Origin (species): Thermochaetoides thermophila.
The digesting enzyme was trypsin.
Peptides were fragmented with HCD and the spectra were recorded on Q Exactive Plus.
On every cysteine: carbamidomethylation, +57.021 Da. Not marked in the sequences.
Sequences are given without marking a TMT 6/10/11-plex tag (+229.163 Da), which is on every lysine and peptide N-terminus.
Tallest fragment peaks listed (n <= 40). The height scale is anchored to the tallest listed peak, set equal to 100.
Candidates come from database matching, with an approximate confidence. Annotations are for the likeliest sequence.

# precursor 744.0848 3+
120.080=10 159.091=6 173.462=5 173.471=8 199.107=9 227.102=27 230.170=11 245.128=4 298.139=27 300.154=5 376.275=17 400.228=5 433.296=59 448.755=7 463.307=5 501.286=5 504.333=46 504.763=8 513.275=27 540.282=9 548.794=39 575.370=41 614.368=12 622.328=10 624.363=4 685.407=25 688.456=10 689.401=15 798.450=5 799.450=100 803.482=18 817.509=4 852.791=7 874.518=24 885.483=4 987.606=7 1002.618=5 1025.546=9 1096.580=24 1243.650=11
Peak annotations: 376.275 -> y1 +K, 433.296 -> y2 +G, 504.333 -> y3 +A, 575.370 -> y4 +A, 688.456 -> y5 +L, 803.482 -> y6 +D, 874.518 -> y7 +A, 987.606 -> y8 +I, 501.286 -> b3 +EAA, 614.368 -> b4 +L, 685.407 -> b5 +A, 799.450 -> b6 +N, 1025.546 -> b8 +PE, 1096.580 -> b9 +A, 1243.650 -> b10 +F, 199.107 -> internal-PE-CO, 227.102 -> internal-PE, 298.139 -> internal-PEA, 300.154 -> internal-IAD, 120.080 -> imm(F), 230.170 -> whole tag
Putative peptide: EAALANPEAFIADLAAGK
Estimated confidence: high, 99%
Chemical formula: C95[13C]8H166N22[15N]2O30 | Calculated mass: 2229.2411 Da | Error: -3.8 ppm | Backbone bonds with an ion: 14 of 17 | Protein match: Uncharacterized protein (CTHT_0009510, G0S0C3) | Taxon: Chaetomium thermophilum | Stretches of unproven order: E1-A3, P7-E8